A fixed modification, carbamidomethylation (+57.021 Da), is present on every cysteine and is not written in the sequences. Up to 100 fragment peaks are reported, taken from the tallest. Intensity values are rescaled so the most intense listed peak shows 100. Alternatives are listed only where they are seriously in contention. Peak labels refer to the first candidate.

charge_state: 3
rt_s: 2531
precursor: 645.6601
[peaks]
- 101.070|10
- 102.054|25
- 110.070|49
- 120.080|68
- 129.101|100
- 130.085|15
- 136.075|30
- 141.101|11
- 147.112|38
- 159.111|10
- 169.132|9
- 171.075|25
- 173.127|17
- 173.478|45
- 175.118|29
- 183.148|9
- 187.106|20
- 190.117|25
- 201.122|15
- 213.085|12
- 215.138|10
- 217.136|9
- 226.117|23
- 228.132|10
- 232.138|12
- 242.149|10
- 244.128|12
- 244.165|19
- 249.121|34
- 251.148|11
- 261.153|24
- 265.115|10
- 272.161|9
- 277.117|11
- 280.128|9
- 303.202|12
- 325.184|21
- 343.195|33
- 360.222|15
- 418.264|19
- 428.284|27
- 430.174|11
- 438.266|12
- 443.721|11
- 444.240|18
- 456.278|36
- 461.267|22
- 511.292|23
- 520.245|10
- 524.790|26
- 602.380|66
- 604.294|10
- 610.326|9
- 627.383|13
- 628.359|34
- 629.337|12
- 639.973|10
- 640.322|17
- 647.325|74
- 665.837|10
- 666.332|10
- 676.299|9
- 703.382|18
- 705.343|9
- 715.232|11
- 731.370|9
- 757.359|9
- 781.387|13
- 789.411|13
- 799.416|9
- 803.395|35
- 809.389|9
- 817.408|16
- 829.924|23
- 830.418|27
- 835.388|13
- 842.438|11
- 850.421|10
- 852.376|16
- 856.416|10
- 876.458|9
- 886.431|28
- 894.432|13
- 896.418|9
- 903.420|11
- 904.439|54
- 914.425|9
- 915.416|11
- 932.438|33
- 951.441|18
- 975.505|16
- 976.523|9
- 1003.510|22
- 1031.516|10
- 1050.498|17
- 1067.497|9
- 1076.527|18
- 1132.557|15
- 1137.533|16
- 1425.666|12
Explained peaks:
immonium E	102.054
immonium H	110.070
immonium F	120.080
y1-18	129.101
y1-17	130.085
immonium Y	136.075
y1	147.112
y2-17	244.128
a2	249.121
y2	261.153
b2	277.117
b8-18^2+	443.721
y4	511.292
b4	520.245
precursor-17^3+	639.973
b7-18	799.416
y6	803.395
b7	817.408
y14^2+	829.924
y14^2+ 13C	830.418
b8-18	886.431
y15^2+	894.432
b8	904.439
y7-18	914.425
y7-17	915.416
y7	932.438
b9	1003.510
y8	1031.516
b10	1132.557
Putative IDs:
- FESRPISSVEYEHLNK (99%)
PTMs: none | Elemental formula: C86H131N23O28 | Bond coverage: 10 of 15 | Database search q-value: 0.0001 | Measured neutral mass: 1933.958 Da | Order taken from the database: S3-R4, P5-S7, Y11-E12, H13-L14

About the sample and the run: Taxonomy: Labeo rohita. The sample was digested using trypsin. Tandem mass spectra were obtained on Orbitrap Fusion by means of HCD fragmentation.